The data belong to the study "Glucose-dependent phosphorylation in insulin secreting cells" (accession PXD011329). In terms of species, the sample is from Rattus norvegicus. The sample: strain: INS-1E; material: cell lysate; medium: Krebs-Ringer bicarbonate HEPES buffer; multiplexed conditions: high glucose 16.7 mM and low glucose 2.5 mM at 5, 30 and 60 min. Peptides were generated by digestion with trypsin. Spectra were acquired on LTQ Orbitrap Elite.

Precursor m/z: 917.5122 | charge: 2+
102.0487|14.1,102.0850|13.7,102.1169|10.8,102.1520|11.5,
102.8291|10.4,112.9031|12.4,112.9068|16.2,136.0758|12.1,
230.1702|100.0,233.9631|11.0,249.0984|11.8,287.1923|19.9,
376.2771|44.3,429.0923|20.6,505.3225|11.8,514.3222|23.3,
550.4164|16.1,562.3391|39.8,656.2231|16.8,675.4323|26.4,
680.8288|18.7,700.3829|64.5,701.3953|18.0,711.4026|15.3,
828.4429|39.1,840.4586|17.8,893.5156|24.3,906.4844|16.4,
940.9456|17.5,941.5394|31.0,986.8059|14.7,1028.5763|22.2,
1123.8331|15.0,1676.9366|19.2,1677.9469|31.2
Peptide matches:
1. [TMT6plex]-GLNADQLSMLGEK[TMT6plex] - confident
Formula: C73[13C]8H138N18[15N]2O25S; Monoisotopic mass: 1833.0072 Da; Mass error: +1.5 ppm; Matched intensity: 55%; Backbone bonds with an ion: 10 of 12; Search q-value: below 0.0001; Residues whose order the peaks leave open: L2-N3, A4-D5
Annotated peaks: 230.17 intact tag, 287.19 b1+, 376.28 y1+, 505.32 y2+, 514.32 b3+, 562.34 y3+, 675.43 y4+, 700.38 b5+, 828.44 b6+, 893.52 y6+, 941.54 b7+, 1028.58 b8+